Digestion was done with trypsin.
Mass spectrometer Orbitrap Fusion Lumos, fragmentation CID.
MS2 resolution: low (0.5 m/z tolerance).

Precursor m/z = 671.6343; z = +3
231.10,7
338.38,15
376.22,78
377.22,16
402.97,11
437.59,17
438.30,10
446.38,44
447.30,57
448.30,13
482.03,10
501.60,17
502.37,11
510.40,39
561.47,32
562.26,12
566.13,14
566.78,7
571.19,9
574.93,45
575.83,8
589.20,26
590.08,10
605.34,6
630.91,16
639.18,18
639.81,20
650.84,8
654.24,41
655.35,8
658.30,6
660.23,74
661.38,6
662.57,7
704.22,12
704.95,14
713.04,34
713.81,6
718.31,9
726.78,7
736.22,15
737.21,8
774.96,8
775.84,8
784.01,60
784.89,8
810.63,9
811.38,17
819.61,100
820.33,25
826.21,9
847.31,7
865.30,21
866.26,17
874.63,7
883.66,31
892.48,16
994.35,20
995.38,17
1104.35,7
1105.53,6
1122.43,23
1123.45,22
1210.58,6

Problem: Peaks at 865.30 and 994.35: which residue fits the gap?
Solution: Here the gap is 129.05, a match for glutamate (E) with its residue mass of 129.04.

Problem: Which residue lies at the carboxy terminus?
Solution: That is lysine (K).

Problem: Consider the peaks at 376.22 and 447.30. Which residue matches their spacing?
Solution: The two peaks differ by 71.08; this matches alanine (A), residue mass 71.04.

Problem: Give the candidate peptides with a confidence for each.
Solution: TEDGGEFEEGASENNAK[TMT6plex]
Estimated probability: 99%

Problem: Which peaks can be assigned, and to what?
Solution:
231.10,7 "b2"
338.38,15 "y4++"
376.22,78 "y1"
377.22,16 "y1 M+1"
402.97,11 "y5++ or b4"
437.59,17 "?"
438.30,10 "?"
446.38,44 "y6++"
447.30,57 "y2"
448.30,13 "y2 M+1"
482.03,10 "y7++"
501.60,17 "?"
502.37,11 "?"
510.40,39 "y8++"
561.47,32 "y3"
562.26,12 "?"
566.13,14 "?"
566.78,7 "?"
571.19,9 "b6-H2O"
574.93,45 "y9++"
575.83,8 "?"
589.20,26 "b6"
590.08,10 "b6 M+1"
605.34,6 "b12++"
630.91,16 "?"
639.18,18 "y10++"
639.81,20 "?"
650.84,8 "?"
654.24,41 "?"
655.35,8 "?"
658.30,6 "y4-NH3"
660.23,74 "?"
661.38,6 "?"
662.57,7 "?"
704.22,12 "?"
704.95,14 "?"
713.04,34 "y11++"
713.81,6 "?"
718.31,9 "?"
726.78,7 "b14++"
736.22,15 "b7"
737.21,8 "b7 M+1"
774.96,8 "b15-H2O++"
775.84,8 "?"
784.01,60 "b15++"
784.89,8 "?"
810.63,9 "?"
811.38,17 "?"
819.61,100 "b16++"
820.33,25 "?"
826.21,9 "?"
847.31,7 "b8-H2O"
865.30,21 "b8"
866.26,17 "?"
874.63,7 "?"
883.66,31 "?"
892.48,16 "?"
994.35,20 "b9"
995.38,17 "?"
1104.35,7 "b11-H2O"
1105.53,6 "b11-H2O M+1"
1122.43,23 "b11"
1123.45,22 "?"
1210.58,6 "?"

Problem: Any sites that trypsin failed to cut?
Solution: None present.

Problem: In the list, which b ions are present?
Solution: b2, b6, b7, b8, b9, b11, b12, b14, b15 and b16.

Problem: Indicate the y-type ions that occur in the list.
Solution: y1, y2, y3, y4, y6, y7, y8, y9, y10 and y11.

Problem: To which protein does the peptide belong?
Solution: 17S U2 SnRNP complex component HTATSF1 (HTATSF1, O43719), residues 434 to 450.